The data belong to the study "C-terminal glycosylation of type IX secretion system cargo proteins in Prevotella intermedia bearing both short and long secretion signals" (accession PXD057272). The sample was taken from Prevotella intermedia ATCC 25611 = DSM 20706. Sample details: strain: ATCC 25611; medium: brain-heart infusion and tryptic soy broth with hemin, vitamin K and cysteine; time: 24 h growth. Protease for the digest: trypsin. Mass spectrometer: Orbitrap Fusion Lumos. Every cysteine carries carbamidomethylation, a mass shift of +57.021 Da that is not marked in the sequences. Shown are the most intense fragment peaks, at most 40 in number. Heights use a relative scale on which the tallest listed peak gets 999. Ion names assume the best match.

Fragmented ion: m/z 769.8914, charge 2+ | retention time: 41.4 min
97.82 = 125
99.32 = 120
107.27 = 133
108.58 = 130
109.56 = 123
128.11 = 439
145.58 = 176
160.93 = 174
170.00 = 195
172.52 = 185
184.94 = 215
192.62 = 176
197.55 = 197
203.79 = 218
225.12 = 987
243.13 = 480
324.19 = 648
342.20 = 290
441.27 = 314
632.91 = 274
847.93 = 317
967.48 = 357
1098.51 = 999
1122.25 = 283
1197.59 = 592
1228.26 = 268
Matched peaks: y8+ = 967.48; y9+ +M = 1098.51; y10+ +V = 1197.59; b2+ +(fo)-LT = 243.13; b3+ +V = 342.20; b4+ +V = 441.27; b2-H2O+ = 225.12; b3-H2O+ = 324.19
Proposed peptides:
1. (fo)-LTVVMVYEEDGKK	unlikely, 20%
2. LT(fo)VVMVYEEDGKK	unlikely, 15%
Measured neutral mass: 1537.768 Da